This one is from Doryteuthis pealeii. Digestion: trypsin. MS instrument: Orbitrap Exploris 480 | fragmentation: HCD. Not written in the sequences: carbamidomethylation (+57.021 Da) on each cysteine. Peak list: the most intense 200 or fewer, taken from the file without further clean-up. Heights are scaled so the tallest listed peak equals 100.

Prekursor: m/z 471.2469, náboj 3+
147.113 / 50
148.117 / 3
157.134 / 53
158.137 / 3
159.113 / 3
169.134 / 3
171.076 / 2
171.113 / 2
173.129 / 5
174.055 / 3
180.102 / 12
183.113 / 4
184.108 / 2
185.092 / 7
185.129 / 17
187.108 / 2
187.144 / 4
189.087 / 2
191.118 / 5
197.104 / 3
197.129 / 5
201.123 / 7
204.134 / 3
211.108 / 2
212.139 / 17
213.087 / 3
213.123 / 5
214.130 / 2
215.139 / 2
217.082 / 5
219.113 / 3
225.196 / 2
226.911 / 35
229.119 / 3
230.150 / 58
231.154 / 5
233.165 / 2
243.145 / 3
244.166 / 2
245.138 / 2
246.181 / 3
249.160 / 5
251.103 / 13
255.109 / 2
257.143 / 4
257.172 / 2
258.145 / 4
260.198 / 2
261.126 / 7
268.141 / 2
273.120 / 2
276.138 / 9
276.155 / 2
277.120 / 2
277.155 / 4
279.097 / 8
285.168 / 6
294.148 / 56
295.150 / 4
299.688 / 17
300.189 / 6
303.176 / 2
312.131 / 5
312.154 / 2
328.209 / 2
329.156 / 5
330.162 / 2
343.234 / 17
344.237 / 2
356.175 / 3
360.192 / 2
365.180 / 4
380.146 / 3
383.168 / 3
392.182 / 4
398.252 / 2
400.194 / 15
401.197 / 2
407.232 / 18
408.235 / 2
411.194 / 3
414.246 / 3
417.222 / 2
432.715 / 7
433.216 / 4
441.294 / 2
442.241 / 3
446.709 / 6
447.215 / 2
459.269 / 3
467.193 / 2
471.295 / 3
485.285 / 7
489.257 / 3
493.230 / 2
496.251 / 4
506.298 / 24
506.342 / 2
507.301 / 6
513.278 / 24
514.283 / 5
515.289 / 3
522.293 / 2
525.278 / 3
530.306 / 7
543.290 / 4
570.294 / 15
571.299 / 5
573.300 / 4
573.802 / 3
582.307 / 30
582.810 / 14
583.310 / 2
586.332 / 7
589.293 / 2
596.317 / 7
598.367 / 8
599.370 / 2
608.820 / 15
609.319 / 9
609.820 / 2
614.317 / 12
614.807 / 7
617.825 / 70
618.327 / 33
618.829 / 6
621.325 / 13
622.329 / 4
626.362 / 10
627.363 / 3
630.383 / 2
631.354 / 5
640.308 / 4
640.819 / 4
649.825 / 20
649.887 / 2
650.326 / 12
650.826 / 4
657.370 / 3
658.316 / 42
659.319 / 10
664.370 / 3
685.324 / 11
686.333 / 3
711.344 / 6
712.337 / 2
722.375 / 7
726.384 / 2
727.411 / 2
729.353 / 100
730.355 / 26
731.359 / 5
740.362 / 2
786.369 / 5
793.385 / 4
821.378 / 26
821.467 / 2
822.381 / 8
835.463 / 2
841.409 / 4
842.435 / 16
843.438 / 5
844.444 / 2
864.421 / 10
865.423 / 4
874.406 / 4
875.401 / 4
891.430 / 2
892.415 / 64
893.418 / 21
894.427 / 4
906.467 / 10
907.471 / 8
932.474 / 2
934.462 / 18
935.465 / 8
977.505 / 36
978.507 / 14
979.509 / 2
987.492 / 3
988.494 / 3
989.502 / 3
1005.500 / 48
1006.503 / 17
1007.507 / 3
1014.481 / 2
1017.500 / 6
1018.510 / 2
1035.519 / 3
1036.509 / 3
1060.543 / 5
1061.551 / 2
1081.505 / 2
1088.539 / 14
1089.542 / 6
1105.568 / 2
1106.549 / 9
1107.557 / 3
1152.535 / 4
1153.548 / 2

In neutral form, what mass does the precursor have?
1410.719 Da, calculated as (m/z − 1.00728) × 3.

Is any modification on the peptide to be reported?
The answer is yes: oxidation on M11.

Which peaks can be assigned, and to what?
y11-64^2	617.825
y2-64	230.150
y2	294.148
a2	157.134
y1	147.113
b9	1005.500
a9	977.505
y11-64^2+i	618.327
b5	513.278
y4-64	506.298
y11^2	649.825
y3	407.232
b9+i	1006.503
b2	185.129
y3-64	343.234
b8	842.435
y4	570.294
internal AGRD	400.194
a9+i	978.507
y5-64	621.325
y11^2+i	650.326
y5	685.324
b6	626.362
y2-18	276.138
a6	598.367
a5	485.285
y6-64	722.375
y11-64^2+2i	618.829
y4-64+i	507.301
internal AGR	285.168
b5+i	514.283
internal GRD	329.156
y6	786.369
y2-64+i	231.154
b8+i	843.438
b4-17^2	191.118
y4+i	571.299
internal DYL	392.182
b5^2	257.143
y11-18^2	640.819
y11^2+2i	650.826
b5-17	496.251
y5-64+i	622.329
y2+i	295.150
a2+i	158.137
b9+2i	1007.507
b6+i	627.363
internal TDY	380.146
b5+2i	515.289
b9-18	987.492
internal GRDL	442.241
y5+i	686.333
b9-18+i	988.494
y1+i	148.117
internal LTDY	493.230
internal GRD+i	330.162
y2-17	277.120
a6+i	599.370
y3+i	408.235
y3-64+i	344.237
b7	727.411
b4	398.252
y8	1014.481
internal AGRD+i	401.197
a9+2i	979.509
b8+2i	844.444

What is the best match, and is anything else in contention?
LAGRDLTDYLM(+15.99)K
Match confidence: very high, 99%

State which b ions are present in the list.
b2, b4, b5, b6, b7, b8 and b9.

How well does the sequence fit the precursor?
The calculated m/z is 471.2465, so the error is +0.8 ppm.